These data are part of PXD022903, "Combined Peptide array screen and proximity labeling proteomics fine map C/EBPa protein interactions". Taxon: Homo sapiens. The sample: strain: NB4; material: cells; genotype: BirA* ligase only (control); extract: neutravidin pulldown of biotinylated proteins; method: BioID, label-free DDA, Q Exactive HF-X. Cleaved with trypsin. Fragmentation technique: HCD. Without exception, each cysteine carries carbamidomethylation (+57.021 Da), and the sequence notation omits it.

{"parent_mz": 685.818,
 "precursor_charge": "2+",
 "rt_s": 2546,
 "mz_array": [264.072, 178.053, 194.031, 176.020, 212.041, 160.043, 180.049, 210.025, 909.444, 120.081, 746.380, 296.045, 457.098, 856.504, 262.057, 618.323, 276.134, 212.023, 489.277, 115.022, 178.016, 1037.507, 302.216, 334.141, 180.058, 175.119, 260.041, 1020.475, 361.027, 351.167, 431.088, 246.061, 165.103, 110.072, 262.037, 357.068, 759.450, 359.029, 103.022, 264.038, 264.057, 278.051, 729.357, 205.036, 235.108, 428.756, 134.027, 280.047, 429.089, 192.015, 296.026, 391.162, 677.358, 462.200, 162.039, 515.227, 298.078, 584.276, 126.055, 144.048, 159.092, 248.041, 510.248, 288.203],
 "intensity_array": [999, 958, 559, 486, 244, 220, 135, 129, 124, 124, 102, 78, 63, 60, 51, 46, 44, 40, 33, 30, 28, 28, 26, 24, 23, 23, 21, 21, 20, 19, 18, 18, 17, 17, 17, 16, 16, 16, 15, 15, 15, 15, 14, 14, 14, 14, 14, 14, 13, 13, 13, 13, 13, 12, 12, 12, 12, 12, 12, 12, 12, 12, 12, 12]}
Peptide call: ADFQYQESNLR
Match confidence: 90%
Molecular formula: C59H87N17O21 | Calculated monoisotopic mass: 1369.6262 Da | Cleavages seen: 7 of 10 | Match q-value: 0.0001 | Measured neutral mass: 1369.621 Da | Order taken from the database: A1-F3, S8-N9
Identified fragments: 909.444 y7; 120.081 imm F; 746.380 y6; 618.323 y5; 489.277 y4; 1037.507 y8; 334.141 b3; 175.119 y1; 1020.475 y8-NH3; 729.357 y6-NH3; 462.200 b4; 584.276 y9-NH3++; 510.248 y8-H2O++; 288.203 y2